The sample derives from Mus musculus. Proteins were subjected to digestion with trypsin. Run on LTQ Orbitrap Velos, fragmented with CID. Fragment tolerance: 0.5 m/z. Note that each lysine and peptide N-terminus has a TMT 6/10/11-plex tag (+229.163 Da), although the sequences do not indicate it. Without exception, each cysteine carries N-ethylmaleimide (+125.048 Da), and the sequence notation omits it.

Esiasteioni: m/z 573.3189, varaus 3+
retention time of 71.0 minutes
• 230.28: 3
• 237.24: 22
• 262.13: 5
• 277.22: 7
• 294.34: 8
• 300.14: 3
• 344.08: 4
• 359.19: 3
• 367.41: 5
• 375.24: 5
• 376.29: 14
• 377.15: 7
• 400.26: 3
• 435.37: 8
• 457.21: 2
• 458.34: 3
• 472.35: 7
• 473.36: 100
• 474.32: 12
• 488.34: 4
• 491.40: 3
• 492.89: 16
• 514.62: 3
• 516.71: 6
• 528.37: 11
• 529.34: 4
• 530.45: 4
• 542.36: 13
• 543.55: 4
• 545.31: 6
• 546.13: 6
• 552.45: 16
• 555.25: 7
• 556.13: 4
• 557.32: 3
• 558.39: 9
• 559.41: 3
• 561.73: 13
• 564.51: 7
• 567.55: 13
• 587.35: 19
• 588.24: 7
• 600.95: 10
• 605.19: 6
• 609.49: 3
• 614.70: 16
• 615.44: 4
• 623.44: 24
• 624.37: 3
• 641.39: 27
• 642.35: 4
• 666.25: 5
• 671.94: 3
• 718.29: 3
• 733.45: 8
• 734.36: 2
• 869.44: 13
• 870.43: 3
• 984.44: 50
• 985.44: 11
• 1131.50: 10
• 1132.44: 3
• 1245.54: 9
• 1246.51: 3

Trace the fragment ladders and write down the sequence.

Precursor: m/z 573.3189; charge: 3+; neutral mass: 1716.935 Da.

y ladder (C-terminus first), start = water + proton (19.018):
y1 376.29: +357.27 = K(+229.16)
y2 473.36: +97.07 = P
y3 587.35: +113.99 = N
Beyond the last y ion, up to the whole peptide (MH+): 1130.59 = a stretch of undetermined residues

The b series goes from the N-terminus, and its starting value is a proton (1.007):
b2 400.26: +399.25 = a mass that would fit A + V, or G + L/I, after taking off the terminal +229.16
b3 528.37: +128.11 = Q
b4 641.39: +113.02 = L/I
b5 869.44: +228.05 = C(+125.05)
b6 984.44: +115.00 = D
b7 1131.50: +147.06 = F
b8 1245.54: +114.04 = N
Between the last b ion and the whole peptide (MH+ - H2O): 454.39 = a mass that would fit K(+229.16) + P

These steps get as far as [399.25 Da]QLCDFNPK, leaving the gaps open. Mass does not tell L from I, so L stands for either.

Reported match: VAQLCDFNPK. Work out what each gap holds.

- (+229.16)-VA: calculated 399.268, observed 399.25
The whole peptide comes to 1716.927 Da, against 1716.935 measured.

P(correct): 0.99
Fragment assignments: y2 = 473.36 | b6 = 984.44 | b4 = 641.39 | b8²⁺ or b4-H2O = 623.44 | y2²⁺ = 237.24 | y3 = 587.35 | b6²⁺ = 492.89 | y1 = 376.29 | p-H2O³⁺ = 567.55 | b5 = 869.44 | y2+i = 474.32 | b6+i = 985.44 | b3 = 528.37 | b7 = 1131.50 | b8 = 1245.54 | y3²⁺ = 294.34 | b5²⁺ = 435.37 | y3+i = 588.24 | b3+i = 529.34 | b4+i = 642.35 | b5+i = 870.43 | b8+i = 1246.51 | b9²⁺ = 671.94 | b7+i = 1132.44 | y1-NH3 = 359.19 | b2 = 400.26